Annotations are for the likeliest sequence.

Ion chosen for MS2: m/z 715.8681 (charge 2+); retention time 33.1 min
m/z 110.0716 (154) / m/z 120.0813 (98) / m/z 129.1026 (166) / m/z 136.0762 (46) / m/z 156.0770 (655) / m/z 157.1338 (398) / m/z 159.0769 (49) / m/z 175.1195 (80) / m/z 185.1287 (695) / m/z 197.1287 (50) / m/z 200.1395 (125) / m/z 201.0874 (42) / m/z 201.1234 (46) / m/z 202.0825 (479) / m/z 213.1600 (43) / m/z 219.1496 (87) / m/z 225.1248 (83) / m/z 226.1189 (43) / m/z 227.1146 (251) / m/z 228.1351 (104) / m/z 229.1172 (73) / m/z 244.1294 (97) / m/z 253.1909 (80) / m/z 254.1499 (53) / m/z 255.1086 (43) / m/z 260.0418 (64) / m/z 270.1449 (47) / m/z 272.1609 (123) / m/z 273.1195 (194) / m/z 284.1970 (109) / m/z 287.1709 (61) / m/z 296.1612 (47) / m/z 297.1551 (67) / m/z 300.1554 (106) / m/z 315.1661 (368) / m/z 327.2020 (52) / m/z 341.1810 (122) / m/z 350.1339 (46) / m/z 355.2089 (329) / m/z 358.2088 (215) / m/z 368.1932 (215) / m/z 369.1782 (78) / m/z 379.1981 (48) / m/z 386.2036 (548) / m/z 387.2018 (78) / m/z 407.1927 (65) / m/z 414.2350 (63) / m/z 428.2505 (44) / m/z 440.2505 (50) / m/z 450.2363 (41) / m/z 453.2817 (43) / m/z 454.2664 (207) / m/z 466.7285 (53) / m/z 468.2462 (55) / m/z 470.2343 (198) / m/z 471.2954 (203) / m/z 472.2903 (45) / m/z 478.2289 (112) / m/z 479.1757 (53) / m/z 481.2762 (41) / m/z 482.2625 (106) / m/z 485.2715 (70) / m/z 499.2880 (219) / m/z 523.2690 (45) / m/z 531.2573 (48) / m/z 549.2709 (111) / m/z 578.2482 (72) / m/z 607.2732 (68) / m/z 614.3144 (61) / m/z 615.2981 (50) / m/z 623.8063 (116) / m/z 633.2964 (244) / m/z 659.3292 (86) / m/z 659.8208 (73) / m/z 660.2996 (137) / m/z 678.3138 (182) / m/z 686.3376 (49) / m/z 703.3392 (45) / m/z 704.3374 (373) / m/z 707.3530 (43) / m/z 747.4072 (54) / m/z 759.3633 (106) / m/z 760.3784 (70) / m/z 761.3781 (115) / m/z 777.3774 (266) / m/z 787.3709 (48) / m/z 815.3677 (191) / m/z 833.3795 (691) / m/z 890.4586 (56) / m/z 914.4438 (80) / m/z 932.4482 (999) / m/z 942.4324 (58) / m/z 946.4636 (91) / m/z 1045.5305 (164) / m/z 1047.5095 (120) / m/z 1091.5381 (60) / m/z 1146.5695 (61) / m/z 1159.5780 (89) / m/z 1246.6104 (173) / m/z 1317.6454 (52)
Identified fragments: 156.08 y_1 +H, 227.11 y_2 +A, 355.21 y_3 +K, 470.23 y_4 +D, 633.30 y_5 +Y, 704.34 y_6 +A, 833.38 y_7 +E, 932.45 y_8 +V, 466.73 y_8^2+, 1045.53 y_9 +I, 523.27 y_9^2+, 1159.58 y_10 +N, 1246.61 y_11 +S, 623.81 y_11^2+, 1317.65 y_12 +A, 659.33 y_12^2+, 185.13 b_2 +IA, 272.16 b_3 +S, 386.20 b_4 +N, 499.29 b_5 +I, 815.37 y_7-H2O, 914.44 y_8-H2O, 254.15 b_3-H2O, 368.19 b_4-H2O, 369.18 b_4-NH3, 481.28 b_5-H2O, 482.26 b_5-NH3, 157.13 a_2, 358.21 a_4, 471.30 a_5, 707.35 precursor-NH3^2+, 159.08 int. AS, 200.14 int. KA, 201.09 int. EA, 201.12 int. VE-CO, 202.08 int. SN, 213.16 int. IV, 228.14 int. NI, 229.12 int. VE, 244.13 int. DK, 255.11 int. ASN-H2O, 273.12 int. ASN, 297.16 int. SNI-H2O, 300.16 int. VEA, 315.17 int. SNI, 327.20 int. NIV, 350.13 int. AYD, 407.19 int. YDK, 414.24 int. SNIV, 478.23 int. AYDK, 479.18 int. EAYD, 110.07 immonium H, 136.08 immonium Y
Ranking:
  IASNIVEAYDKAH - high
Elemental formula: C63H99N17O21
Calculated mass: 1429.7201 Da
Cleavages seen: 12 of 12
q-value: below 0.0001
Protein: Lysyl tRNA synthetase-like protein (FRAAL5690, Q0RDZ4)
Protein positions: 101-113
Precursor neutral mass: 1429.722 Da
Order not fixed by the main ion series: none

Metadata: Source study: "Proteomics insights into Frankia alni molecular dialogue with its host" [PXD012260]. Origin (species): Frankia alni ACN14a. Conditions of this sample: strain: ACN14a. The peptides come from proteins digested with trypsin. Instrument for these spectra: Q Exactive.